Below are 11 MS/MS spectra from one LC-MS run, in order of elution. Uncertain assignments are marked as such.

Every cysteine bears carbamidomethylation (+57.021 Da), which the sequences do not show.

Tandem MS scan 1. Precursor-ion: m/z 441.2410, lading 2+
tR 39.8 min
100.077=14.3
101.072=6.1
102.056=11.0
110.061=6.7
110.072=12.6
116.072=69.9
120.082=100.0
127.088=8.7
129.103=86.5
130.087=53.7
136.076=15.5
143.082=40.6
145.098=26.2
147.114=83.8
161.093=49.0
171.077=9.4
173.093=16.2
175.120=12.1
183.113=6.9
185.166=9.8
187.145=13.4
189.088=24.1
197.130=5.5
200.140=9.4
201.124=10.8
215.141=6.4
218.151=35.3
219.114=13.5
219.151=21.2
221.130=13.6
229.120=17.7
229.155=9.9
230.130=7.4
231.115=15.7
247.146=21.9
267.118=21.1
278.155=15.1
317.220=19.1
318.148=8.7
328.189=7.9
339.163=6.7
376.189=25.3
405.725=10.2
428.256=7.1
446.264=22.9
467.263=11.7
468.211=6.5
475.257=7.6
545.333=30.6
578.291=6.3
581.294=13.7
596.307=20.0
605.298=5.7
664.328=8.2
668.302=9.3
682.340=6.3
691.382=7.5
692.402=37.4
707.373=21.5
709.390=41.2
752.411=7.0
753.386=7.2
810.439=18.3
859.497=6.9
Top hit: ATLEGLGAK + a sodium ion in place of a proton (+21.982 Da) (site open) 90%
Protein's organism: Candida albicans
Ions assigned:
100.077=14.3 ?
101.072=6.1 ?
102.056=11.0 ?
110.061=6.7 ?
110.072=12.6 ?
116.072=69.9 ?
120.082=100.0 ?
127.088=8.7 ?
129.103=86.5 y1-18
130.087=53.7 y1-17
136.076=15.5 ?
143.082=40.6 ?
145.098=26.2 a2
147.114=83.8 y1
161.093=49.0 ?
171.077=9.4 ?
173.093=16.2 b2
175.120=12.1 ?
183.113=6.9 ?
185.166=9.8 ?
187.145=13.4 ?
189.088=24.1 ?
197.130=5.5 ?
200.140=9.4 y2-18
201.124=10.8 y2-17
215.141=6.4 ?
218.151=35.3 y2
219.114=13.5 ?
219.151=21.2 ?
221.130=13.6 ?
229.120=17.7 ?
229.155=9.9 ?
230.130=7.4 ?
231.115=15.7 ?
247.146=21.9 ?
267.118=21.1 ?
278.155=15.1 ?
317.220=19.1 ?
318.148=8.7 ?
328.189=7.9 ?
339.163=6.7 ?
376.189=25.3 ?
405.725=10.2 y8^2+
428.256=7.1 y5-17
446.264=22.9 ?
467.263=11.7 ?
468.211=6.5 ?
475.257=7.6 ?
545.333=30.6 ?
578.291=6.3 y6-18
581.294=13.7 ?
596.307=20.0 y6
605.298=5.7 ?
664.328=8.2 b7
668.302=9.3 ?
682.340=6.3 ?
691.382=7.5 y7-18
692.402=37.4 ?
707.373=21.5 ?
709.390=41.2 y7
752.411=7.0 ?
753.386=7.2 ?
810.439=18.3 y8
859.497=6.9 ?

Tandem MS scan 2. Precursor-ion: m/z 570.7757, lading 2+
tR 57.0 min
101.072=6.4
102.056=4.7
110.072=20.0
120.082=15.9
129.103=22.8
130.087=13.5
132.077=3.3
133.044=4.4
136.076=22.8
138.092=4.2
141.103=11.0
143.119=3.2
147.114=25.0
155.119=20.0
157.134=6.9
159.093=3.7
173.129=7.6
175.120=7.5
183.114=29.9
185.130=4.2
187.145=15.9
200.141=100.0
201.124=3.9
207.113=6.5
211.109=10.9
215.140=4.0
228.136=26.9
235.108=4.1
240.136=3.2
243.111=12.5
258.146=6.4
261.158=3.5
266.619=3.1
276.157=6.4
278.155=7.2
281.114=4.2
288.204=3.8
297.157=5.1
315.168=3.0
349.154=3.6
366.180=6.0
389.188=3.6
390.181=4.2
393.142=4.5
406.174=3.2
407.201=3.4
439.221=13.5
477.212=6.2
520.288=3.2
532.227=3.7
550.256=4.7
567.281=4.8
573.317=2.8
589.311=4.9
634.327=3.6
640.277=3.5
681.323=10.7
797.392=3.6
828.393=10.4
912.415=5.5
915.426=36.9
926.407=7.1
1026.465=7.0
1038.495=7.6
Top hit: INDYNLEMK picked at isotope +1 99%
Explained intensity: 43% | Backbone bonds with an ion: 8 of 8 | Protein's organism: Candida albicans
Ions assigned:
101.072=6.4 ?
102.056=4.7 immonium E
110.072=20.0 ?
120.082=15.9 ?
129.103=22.8 y1-18
130.087=13.5 y1-17
132.077=3.3 ?
133.044=4.4 ?
136.076=22.8 immonium Y
138.092=4.2 ?
141.103=11.0 ?
143.119=3.2 ?
147.114=25.0 y1
155.119=20.0 ?
157.134=6.9 ?
159.093=3.7 ?
173.129=7.6 ?
175.120=7.5 ?
183.114=29.9 ?
185.130=4.2 ?
187.145=15.9 ?
200.141=100.0 a2
201.124=3.9 ?
207.113=6.5 ?
211.109=10.9 b2-17
215.140=4.0 ?
228.136=26.9 b2
235.108=4.1 ?
240.136=3.2 ?
243.111=12.5 ?
258.146=6.4 ?
261.158=3.5 ?
266.619=3.1 ?
276.157=6.4 ?
278.155=7.2 y2
281.114=4.2 ?
288.204=3.8 ?
297.157=5.1 ?
315.168=3.0 a3
349.154=3.6 ?
366.180=6.0 ?
389.188=3.6 y3-18
390.181=4.2 ?
393.142=4.5 int. NDY
406.174=3.2 ?
407.201=3.4 y3
439.221=13.5 ?
477.212=6.2 ?
520.288=3.2 y4
532.227=3.7 ?
550.256=4.7 ?
567.281=4.8 ?
573.317=2.8 ?
589.311=4.9 ?
634.327=3.6 y5
640.277=3.5 ?
681.323=10.7 ?
797.392=3.6 y6
828.393=10.4 ?
912.415=5.5 y7
915.426=36.9 ?
926.407=7.1 ?
1026.465=7.0 y8
1038.495=7.6 ?

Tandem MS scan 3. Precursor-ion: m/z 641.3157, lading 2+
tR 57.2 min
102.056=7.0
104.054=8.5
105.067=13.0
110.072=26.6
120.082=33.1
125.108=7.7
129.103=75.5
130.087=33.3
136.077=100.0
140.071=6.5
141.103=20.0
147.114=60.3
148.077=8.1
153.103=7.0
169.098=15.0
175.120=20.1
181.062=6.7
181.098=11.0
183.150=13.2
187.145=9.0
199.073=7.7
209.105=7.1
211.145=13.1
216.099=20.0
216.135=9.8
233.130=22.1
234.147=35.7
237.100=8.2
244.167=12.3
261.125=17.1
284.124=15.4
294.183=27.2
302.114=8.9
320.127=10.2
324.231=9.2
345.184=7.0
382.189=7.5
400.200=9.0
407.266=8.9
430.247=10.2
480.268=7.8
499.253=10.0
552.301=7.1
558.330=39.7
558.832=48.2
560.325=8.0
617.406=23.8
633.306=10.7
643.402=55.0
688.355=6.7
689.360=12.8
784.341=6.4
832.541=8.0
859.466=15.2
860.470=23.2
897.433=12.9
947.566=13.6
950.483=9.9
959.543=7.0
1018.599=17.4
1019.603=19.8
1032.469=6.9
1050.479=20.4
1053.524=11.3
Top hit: SQNPIEFTESK picked at isotope +2 45%; else something else 55%
Ions assigned:
102.056=7.0 immonium E
104.054=8.5 ?
105.067=13.0 ?
110.072=26.6 ?
120.082=33.1 immonium F
125.108=7.7 ?
129.103=75.5 y1-18
130.087=33.3 y1-17
136.077=100.0 ?
140.071=6.5 ?
141.103=20.0 ?
147.114=60.3 y1
148.077=8.1 ?
153.103=7.0 ?
169.098=15.0 ?
175.120=20.1 ?
181.062=6.7 ?
181.098=11.0 ?
183.150=13.2 ?
187.145=9.0 ?
199.073=7.7 b2-17
209.105=7.1 ?
211.145=13.1 ?
216.099=20.0 b2
216.135=9.8 y2-18
233.130=22.1 ?
234.147=35.7 y2
237.100=8.2 ?
244.167=12.3 ?
261.125=17.1 ?
284.124=15.4 ?
294.183=27.2 ?
302.114=8.9 ?
320.127=10.2 ?
324.231=9.2 ?
345.184=7.0 y3-18
382.189=7.5 ?
400.200=9.0 ?
407.266=8.9 ?
430.247=10.2 ?
480.268=7.8 ?
499.253=10.0 ?
552.301=7.1 ?
558.330=39.7 ?
558.832=48.2 ?
560.325=8.0 ?
617.406=23.8 ?
633.306=10.7 ?
643.402=55.0 ?
688.355=6.7 ?
689.360=12.8 ?
784.341=6.4 ?
832.541=8.0 ?
859.466=15.2 ?
860.470=23.2 ?
897.433=12.9 ?
947.566=13.6 ?
950.483=9.9 y8
959.543=7.0 ?
1018.599=17.4 ?
1019.603=19.8 ?
1032.469=6.9 ?
1050.479=20.4 ?
1053.524=11.3 ?

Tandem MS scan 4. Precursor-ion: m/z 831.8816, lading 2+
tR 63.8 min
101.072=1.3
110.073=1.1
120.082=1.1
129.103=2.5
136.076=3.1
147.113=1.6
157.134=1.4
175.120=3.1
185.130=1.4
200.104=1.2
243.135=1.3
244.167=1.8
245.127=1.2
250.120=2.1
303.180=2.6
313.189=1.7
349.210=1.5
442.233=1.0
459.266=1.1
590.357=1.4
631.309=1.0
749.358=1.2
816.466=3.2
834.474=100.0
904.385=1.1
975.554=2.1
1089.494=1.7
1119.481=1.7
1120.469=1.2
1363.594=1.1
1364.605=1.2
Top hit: NYSQFEYVGSENPK picked at isotope +1 60%; else something else 40%
Ions assigned:
101.072=1.3 immonium Q
110.073=1.1 ?
120.082=1.1 immonium F
129.103=2.5 y1-18
136.076=3.1 immonium Y
147.113=1.6 y1
157.134=1.4 ?
175.120=3.1 ?
185.130=1.4 ?
200.104=1.2 ?
243.135=1.3 ?
244.167=1.8 y2
245.127=1.2 ?
250.120=2.1 a2
303.180=2.6 ?
313.189=1.7 ?
349.210=1.5 ?
442.233=1.0 ?
459.266=1.1 ?
590.357=1.4 ?
631.309=1.0 y6
749.358=1.2 ?
816.466=3.2 ?
834.474=100.0 ?
904.385=1.1 ?
975.554=2.1 ?
1089.494=1.7 ?
1119.481=1.7 ?
1120.469=1.2 ?
1363.594=1.1 ?
1364.605=1.2 ?

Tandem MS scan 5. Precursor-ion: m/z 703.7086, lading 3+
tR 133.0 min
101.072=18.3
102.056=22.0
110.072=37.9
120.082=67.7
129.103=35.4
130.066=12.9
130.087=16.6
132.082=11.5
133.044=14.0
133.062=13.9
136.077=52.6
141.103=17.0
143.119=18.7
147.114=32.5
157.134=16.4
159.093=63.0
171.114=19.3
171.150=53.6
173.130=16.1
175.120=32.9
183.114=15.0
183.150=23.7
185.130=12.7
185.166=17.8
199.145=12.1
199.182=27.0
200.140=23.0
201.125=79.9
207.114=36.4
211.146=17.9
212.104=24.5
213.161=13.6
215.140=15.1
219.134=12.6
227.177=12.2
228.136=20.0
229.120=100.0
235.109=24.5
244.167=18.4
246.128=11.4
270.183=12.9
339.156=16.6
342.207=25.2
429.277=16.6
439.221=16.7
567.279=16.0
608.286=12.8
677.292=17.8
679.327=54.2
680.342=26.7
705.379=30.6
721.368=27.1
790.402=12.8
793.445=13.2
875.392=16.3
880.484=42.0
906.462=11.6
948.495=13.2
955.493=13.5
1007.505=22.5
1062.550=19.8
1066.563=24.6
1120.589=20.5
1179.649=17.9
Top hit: VVPNVDNHLLTNLPEMFR picked at isotope +1 90%
Explained intensity: 22% | Backbone bonds with an ion: 6 of 17 | Protein's organism: Candida albicans
Ions assigned:
101.072=18.3 ?
102.056=22.0 immonium E
110.072=37.9 immonium H
120.082=67.7 immonium F
129.103=35.4 ?
130.066=12.9 ?
130.087=16.6 ?
132.082=11.5 ?
133.044=14.0 ?
133.062=13.9 ?
136.077=52.6 ?
141.103=17.0 ?
143.119=18.7 ?
147.114=32.5 ?
157.134=16.4 ?
159.093=63.0 ?
171.114=19.3 ?
171.150=53.6 a2
173.130=16.1 ?
175.120=32.9 y1
183.114=15.0 ?
183.150=23.7 ?
185.130=12.7 ?
185.166=17.8 ?
199.145=12.1 b2
199.182=27.0 ?
200.140=23.0 ?
201.125=79.9 ?
207.114=36.4 ?
211.146=17.9 ?
212.104=24.5 ?
213.161=13.6 ?
215.140=15.1 ?
219.134=12.6 ?
227.177=12.2 ?
228.136=20.0 ?
229.120=100.0 ?
235.109=24.5 ?
244.167=18.4 ?
246.128=11.4 ?
270.183=12.9 ?
339.156=16.6 ?
342.207=25.2 ?
429.277=16.6 ?
439.221=16.7 ?
567.279=16.0 ?
608.286=12.8 ?
677.292=17.8 ?
679.327=54.2 y5
680.342=26.7 ?
705.379=30.6 ?
721.368=27.1 ?
790.402=12.8 ?
793.445=13.2 ?
875.392=16.3 ?
880.484=42.0 ?
906.462=11.6 y7
948.495=13.2 ?
955.493=13.5 y16^2+
1007.505=22.5 y8
1062.550=19.8 ?
1066.563=24.6 ?
1120.589=20.5 y9
1179.649=17.9 ?

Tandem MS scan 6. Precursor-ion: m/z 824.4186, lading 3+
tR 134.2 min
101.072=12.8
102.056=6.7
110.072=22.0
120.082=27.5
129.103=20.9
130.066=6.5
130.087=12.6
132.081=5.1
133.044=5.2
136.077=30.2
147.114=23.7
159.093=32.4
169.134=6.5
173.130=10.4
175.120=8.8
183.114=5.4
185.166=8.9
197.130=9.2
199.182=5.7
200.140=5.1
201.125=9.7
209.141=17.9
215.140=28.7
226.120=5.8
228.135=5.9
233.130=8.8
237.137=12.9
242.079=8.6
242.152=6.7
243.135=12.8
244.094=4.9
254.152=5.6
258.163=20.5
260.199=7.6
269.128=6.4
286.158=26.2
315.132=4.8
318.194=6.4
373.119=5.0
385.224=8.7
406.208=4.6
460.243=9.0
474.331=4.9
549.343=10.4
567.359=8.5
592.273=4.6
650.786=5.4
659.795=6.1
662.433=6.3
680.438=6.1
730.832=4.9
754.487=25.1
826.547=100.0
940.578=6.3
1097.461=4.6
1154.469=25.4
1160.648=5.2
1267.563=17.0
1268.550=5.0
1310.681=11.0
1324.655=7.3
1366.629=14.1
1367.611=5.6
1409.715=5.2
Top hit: EIEGHTICALGDAAAWPVQGLIK and a sodium ion in place of a proton (+21.982 Da), position not fixed by the fragments 40%; else something else 60%
Ions assigned:
101.072=12.8 immonium Q
102.056=6.7 a1
110.072=22.0 immonium H
120.082=27.5 ?
129.103=20.9 y1-18
130.066=6.5 ?
130.087=12.6 y1-17
132.081=5.1 ?
133.044=5.2 immonium C(cam)
136.077=30.2 ?
147.114=23.7 y1
159.093=32.4 immonium W
169.134=6.5 ?
173.130=10.4 ?
175.120=8.8 ?
183.114=5.4 ?
185.166=8.9 ?
197.130=9.2 ?
199.182=5.7 ?
200.140=5.1 ?
201.125=9.7 ?
209.141=17.9 ?
215.140=28.7 a2
226.120=5.8 ?
228.135=5.9 ?
233.130=8.8 ?
237.137=12.9 ?
242.079=8.6 ?
242.152=6.7 int. ALG
243.135=12.8 b2
244.094=4.9 ?
254.152=5.6 ?
258.163=20.5 ?
260.199=7.6 y2
269.128=6.4 ?
286.158=26.2 ?
315.132=4.8 ?
318.194=6.4 ?
373.119=5.0 ?
385.224=8.7 ?
406.208=4.6 ?
460.243=9.0 ?
474.331=4.9 ?
549.343=10.4 ?
567.359=8.5 ?
592.273=4.6 ?
650.786=5.4 b12-18^2+
659.795=6.1 b12^2+
662.433=6.3 ?
680.438=6.1 ?
730.832=4.9 b14^2+
754.487=25.1 y7
826.547=100.0 ?
940.578=6.3 y8
1097.461=4.6 ?
1154.469=25.4 ?
1160.648=5.2 ?
1267.563=17.0 ?
1268.550=5.0 ?
1310.681=11.0 ?
1324.655=7.3 ?
1366.629=14.1 ?
1367.611=5.6 ?
1409.715=5.2 ?

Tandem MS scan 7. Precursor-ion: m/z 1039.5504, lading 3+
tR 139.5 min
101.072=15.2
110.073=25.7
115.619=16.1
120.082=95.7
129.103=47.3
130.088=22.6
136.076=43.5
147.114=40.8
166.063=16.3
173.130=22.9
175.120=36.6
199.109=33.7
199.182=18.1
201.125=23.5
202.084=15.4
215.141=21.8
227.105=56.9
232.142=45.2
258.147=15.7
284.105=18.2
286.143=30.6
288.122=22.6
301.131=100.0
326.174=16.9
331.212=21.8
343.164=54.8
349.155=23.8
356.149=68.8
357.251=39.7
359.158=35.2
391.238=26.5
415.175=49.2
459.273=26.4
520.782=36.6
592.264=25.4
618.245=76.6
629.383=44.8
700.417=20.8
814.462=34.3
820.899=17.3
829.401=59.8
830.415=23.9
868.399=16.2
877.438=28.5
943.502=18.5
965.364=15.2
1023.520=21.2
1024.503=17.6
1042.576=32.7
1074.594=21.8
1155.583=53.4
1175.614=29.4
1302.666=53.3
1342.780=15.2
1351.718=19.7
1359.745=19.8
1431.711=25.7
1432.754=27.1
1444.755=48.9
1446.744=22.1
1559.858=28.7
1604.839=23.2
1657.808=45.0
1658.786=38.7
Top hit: YHNPDIQFTVNNITVESESELSKLPLK picked at isotope +1 70%; else YHNPDIQFTVN(deam)NITVESESELSKLPLK 10%; else YHNPDIQFTVNN(deam)ITVESESELSKLPLK 10%
Deamidation and a 13C precursor both add about 1 Da.
Protein's organism: Candida albicans
Ions assigned under the best match:
101.072=15.2 immonium Q
110.073=25.7 immonium H
115.619=16.1 ?
120.082=95.7 immonium F
129.103=47.3 y1-18
130.088=22.6 y1-17
136.076=43.5 immonium Y
147.114=40.8 y1
166.063=16.3 ?
173.130=22.9 ?
175.120=36.6 ?
199.109=33.7 ?
199.182=18.1 ?
201.125=23.5 ?
202.084=15.4 ?
215.141=21.8 ?
227.105=56.9 ?
232.142=45.2 ?
258.147=15.7 ?
284.105=18.2 ?
286.143=30.6 ?
288.122=22.6 ?
301.131=100.0 b2
326.174=16.9 int. PDI
331.212=21.8 ?
343.164=54.8 ?
349.155=23.8 ?
356.149=68.8 ?
357.251=39.7 y3
359.158=35.2 ?
391.238=26.5 ?
415.175=49.2 b3
459.273=26.4 ?
520.782=36.6 ?
592.264=25.4 ?
618.245=76.6 ?
629.383=44.8 ?
700.417=20.8 ?
814.462=34.3 ?
820.899=17.3 b14-17^2+
829.401=59.8 b14^2+
830.415=23.9 ?
868.399=16.2 b7
877.438=28.5 ?
943.502=18.5 ?
965.364=15.2 ?
1023.520=21.2 ?
1024.503=17.6 ?
1042.576=32.7 ?
1074.594=21.8 ?
1155.583=53.4 ?
1175.614=29.4 ?
1302.666=53.3 ?
1342.780=15.2 ?
1351.718=19.7 ?
1359.745=19.8 y12
1431.711=25.7 ?
1432.754=27.1 ?
1444.755=48.9 ?
1446.744=22.1 ?
1559.858=28.7 y14
1604.839=23.2 ?
1657.808=45.0 b14
1658.786=38.7 ?

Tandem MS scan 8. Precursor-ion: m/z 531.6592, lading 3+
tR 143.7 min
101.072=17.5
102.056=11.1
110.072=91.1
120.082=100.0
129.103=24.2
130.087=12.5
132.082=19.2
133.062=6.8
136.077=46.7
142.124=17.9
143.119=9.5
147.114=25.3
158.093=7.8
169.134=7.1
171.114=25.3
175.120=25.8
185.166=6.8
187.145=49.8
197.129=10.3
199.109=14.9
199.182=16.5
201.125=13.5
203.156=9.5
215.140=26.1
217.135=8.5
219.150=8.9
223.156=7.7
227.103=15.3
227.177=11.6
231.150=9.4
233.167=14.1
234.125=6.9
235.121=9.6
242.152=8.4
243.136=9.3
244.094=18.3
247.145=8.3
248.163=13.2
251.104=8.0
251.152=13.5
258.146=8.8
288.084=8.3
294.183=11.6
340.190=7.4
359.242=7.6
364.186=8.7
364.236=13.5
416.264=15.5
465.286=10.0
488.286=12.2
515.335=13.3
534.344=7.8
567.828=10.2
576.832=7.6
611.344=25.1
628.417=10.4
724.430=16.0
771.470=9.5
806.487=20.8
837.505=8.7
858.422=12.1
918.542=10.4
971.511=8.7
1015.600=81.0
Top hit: ITLLHPFGILELAR 99%
Error: +6.8 ppm | Explained intensity: 53% | Backbone bonds with an ion: 8 of 13 | Protein's organism: Candida albicans | Peptide ends: one end was not made by the enzyme
Ions assigned:
101.072=17.5 ?
102.056=11.1 immonium E
110.072=91.1 immonium H
120.082=100.0 immonium F
129.103=24.2 ?
130.087=12.5 ?
132.082=19.2 ?
133.062=6.8 ?
136.077=46.7 ?
142.124=17.9 ?
143.119=9.5 int. GI-28
147.114=25.3 ?
158.093=7.8 y1-17
169.134=7.1 ?
171.114=25.3 int. GI
175.120=25.8 y1
185.166=6.8 ?
187.145=49.8 a2
197.129=10.3 b2-18
199.109=14.9 ?
199.182=16.5 int. LL-28
201.125=13.5 ?
203.156=9.5 ?
215.140=26.1 b2
217.135=8.5 ?
219.150=8.9 ?
223.156=7.7 int. LH-28
227.103=15.3 ?
227.177=11.6 int. LL
231.150=9.4 ?
233.167=14.1 ?
234.125=6.9 ?
235.121=9.6 int. HP
242.152=8.4 ?
243.136=9.3 int. LE
244.094=18.3 ?
247.145=8.3 ?
248.163=13.2 ?
251.104=8.0 ?
251.152=13.5 int. LH
258.146=8.8 ?
288.084=8.3 ?
294.183=11.6 ?
340.190=7.4 ?
359.242=7.6 y3
364.186=8.7 ?
364.236=13.5 int. LLH
416.264=15.5 ?
465.286=10.0 int. TLLH
488.286=12.2 y4
515.335=13.3 ?
534.344=7.8 ?
567.828=10.2 y10-18^2+
576.832=7.6 y10^2+
611.344=25.1 ?
628.417=10.4 ?
724.430=16.0 ?
771.470=9.5 y7
806.487=20.8 ?
837.505=8.7 ?
858.422=12.1 ?
918.542=10.4 y8
971.511=8.7 ?
1015.600=81.0 y9

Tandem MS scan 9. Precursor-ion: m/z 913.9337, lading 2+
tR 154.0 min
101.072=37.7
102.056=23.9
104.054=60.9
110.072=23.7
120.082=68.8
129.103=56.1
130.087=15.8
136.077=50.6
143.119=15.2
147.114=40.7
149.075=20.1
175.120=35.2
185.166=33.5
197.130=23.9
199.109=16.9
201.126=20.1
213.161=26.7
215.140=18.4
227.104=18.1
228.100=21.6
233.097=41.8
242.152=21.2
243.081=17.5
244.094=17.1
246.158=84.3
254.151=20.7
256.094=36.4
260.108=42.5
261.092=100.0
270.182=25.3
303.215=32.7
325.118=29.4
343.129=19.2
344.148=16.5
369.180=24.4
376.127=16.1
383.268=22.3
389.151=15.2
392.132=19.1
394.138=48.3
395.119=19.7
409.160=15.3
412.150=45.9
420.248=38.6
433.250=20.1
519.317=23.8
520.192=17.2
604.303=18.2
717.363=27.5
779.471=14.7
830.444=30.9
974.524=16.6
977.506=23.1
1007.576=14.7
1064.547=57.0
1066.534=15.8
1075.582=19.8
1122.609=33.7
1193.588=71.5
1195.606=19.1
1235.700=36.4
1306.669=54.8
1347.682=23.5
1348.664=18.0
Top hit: MEMQLESFINELDAR picked at isotope +1 99%
Explained intensity: 40% | Backbone bonds with an ion: 10 of 14 | Protein's organism: Candida albicans
Ions assigned:
101.072=37.7 immonium Q
102.056=23.9 immonium E
104.054=60.9 immonium M
110.072=23.7 ?
120.082=68.8 immonium F
129.103=56.1 ?
130.087=15.8 ?
136.077=50.6 ?
143.119=15.2 ?
147.114=40.7 ?
149.075=20.1 ?
175.120=35.2 y1
185.166=33.5 ?
197.130=23.9 ?
199.109=16.9 ?
201.126=20.1 ?
213.161=26.7 ?
215.140=18.4 ?
227.104=18.1 ?
228.100=21.6 ?
233.097=41.8 a2
242.152=21.2 ?
243.081=17.5 b2-18
244.094=17.1 ?
246.158=84.3 y2
254.151=20.7 ?
256.094=36.4 ?
260.108=42.5 ?
261.092=100.0 b2
270.182=25.3 ?
303.215=32.7 ?
325.118=29.4 ?
343.129=19.2 ?
344.148=16.5 ?
369.180=24.4 ?
376.127=16.1 ?
383.268=22.3 ?
389.151=15.2 int. EMQ
392.132=19.1 b3
394.138=48.3 ?
395.119=19.7 ?
409.160=15.3 ?
412.150=45.9 ?
420.248=38.6 ?
433.250=20.1 ?
519.317=23.8 ?
520.192=17.2 b4
604.303=18.2 ?
717.363=27.5 y6
779.471=14.7 ?
830.444=30.9 y7
974.524=16.6 ?
977.506=23.1 y8
1007.576=14.7 ?
1064.547=57.0 y9
1066.534=15.8 ?
1075.582=19.8 ?
1122.609=33.7 ?
1193.588=71.5 y10
1195.606=19.1 ?
1235.700=36.4 ?
1306.669=54.8 y11
1347.682=23.5 ?
1348.664=18.0 ?

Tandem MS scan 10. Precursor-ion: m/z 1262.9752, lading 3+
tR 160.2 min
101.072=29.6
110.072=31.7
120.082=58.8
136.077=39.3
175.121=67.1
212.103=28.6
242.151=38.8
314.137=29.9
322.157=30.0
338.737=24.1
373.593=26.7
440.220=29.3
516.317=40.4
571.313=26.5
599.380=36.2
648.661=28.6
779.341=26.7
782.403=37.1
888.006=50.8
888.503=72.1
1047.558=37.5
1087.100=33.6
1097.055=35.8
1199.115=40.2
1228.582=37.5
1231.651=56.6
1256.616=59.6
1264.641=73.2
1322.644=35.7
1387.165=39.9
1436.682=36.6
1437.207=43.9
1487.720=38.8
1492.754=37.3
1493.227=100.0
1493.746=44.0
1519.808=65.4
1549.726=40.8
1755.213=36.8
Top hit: ETTLNQLLVEMDGFDTSDHVVVLAGTNRPDILDR picked at isotope +3 50%; else ETTLNQLLVEMDGFDTSDHVVVLAGTN(deam)RPDILDR picked at isotope +2 5%; else something else 45%
Deamidation and a 13C precursor both add about 1 Da.
Ions assigned under the best match:
101.072=29.6 immonium Q
110.072=31.7 immonium H
120.082=58.8 immonium F
136.077=39.3 ?
175.121=67.1 y1
212.103=28.6 ?
242.151=38.8 int. LAG
314.137=29.9 b3-18
322.157=30.0 ?
338.737=24.1 ?
373.593=26.7 ?
440.220=29.3 ?
516.317=40.4 y4
571.313=26.5 ?
599.380=36.2 ?
648.661=28.6 ?
779.341=26.7 ?
782.403=37.1 b7-18
888.006=50.8 y16^2+
888.503=72.1 y16^2+ 13C
1047.558=37.5 ?
1087.100=33.6 ?
1097.055=35.8 ?
1199.115=40.2 y22^2+
1228.582=37.5 ?
1231.651=56.6 ?
1256.616=59.6 y23^2+
1264.641=73.2 ?
1322.644=35.7 ?
1387.165=39.9 ?
1436.682=36.6 ?
1437.207=43.9 ?
1487.720=38.8 ?
1492.754=37.3 y27^2+
1493.227=100.0 ?
1493.746=44.0 ?
1519.808=65.4 ?
1549.726=40.8 ?
1755.213=36.8 ?

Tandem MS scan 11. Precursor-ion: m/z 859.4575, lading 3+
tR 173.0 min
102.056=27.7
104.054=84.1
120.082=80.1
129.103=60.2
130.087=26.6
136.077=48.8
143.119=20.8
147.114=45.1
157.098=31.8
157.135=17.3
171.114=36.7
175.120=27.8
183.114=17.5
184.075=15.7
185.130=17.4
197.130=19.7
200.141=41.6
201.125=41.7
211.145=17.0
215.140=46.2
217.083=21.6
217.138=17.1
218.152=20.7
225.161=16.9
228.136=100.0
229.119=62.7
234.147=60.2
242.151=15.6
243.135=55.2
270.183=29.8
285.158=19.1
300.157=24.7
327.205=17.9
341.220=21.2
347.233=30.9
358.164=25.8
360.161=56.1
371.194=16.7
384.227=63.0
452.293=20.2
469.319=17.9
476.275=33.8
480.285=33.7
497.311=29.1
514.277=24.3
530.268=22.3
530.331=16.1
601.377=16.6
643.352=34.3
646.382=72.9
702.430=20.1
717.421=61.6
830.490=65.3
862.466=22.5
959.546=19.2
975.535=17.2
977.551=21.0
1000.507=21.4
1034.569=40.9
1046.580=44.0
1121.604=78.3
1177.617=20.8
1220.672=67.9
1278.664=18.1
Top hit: LDMIGILDEIALTMSELAGLEISK picked at isotope +1 90%
Explained intensity: 41% | Backbone bonds with an ion: 15 of 23 | Protein's organism: Candida albicans
Ions assigned:
102.056=27.7 immonium E
104.054=84.1 immonium M
120.082=80.1 ?
129.103=60.2 y1-18
130.087=26.6 y1-17
136.077=48.8 ?
143.119=20.8 ?
147.114=45.1 y1
157.098=31.8 ?
157.135=17.3 ?
171.114=36.7 ?
175.120=27.8 ?
183.114=17.5 ?
184.075=15.7 ?
185.130=17.4 ?
197.130=19.7 ?
200.141=41.6 ?
201.125=41.7 a2
211.145=17.0 ?
215.140=46.2 ?
217.083=21.6 ?
217.138=17.1 ?
218.152=20.7 ?
225.161=16.9 ?
228.136=100.0 ?
229.119=62.7 b2
234.147=60.2 y2
242.151=15.6 int. LAG
243.135=55.2 ?
270.183=29.8 ?
285.158=19.1 ?
300.157=24.7 int. GLE
327.205=17.9 ?
341.220=21.2 ?
347.233=30.9 y3
358.164=25.8 int. LDE
360.161=56.1 b3
371.194=16.7 int. ELAG
384.227=63.0 ?
452.293=20.2 ?
469.319=17.9 ?
476.275=33.8 y4
480.285=33.7 ?
497.311=29.1 ?
514.277=24.3 ?
530.268=22.3 b5
530.331=16.1 ?
601.377=16.6 ?
643.352=34.3 b6
646.382=72.9 y6
702.430=20.1 ?
717.421=61.6 y7
830.490=65.3 ?
862.466=22.5 ?
959.546=19.2 y9
975.535=17.2 ?
977.551=21.0 ?
1000.507=21.4 b9
1034.569=40.9 ?
1046.580=44.0 y10
1121.604=78.3 ?
1177.617=20.8 y11
1220.672=67.9 ?
1278.664=18.1 y12

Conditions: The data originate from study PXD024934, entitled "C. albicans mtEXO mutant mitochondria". Organism: Candida albicans. Sample conditions: material: isolated mitochondria; extract: FASP trypsin digest. Enzymatic digestion was performed using trypsin. Instrument used: LTQ Orbitrap Elite. Fragmentation used: HCD.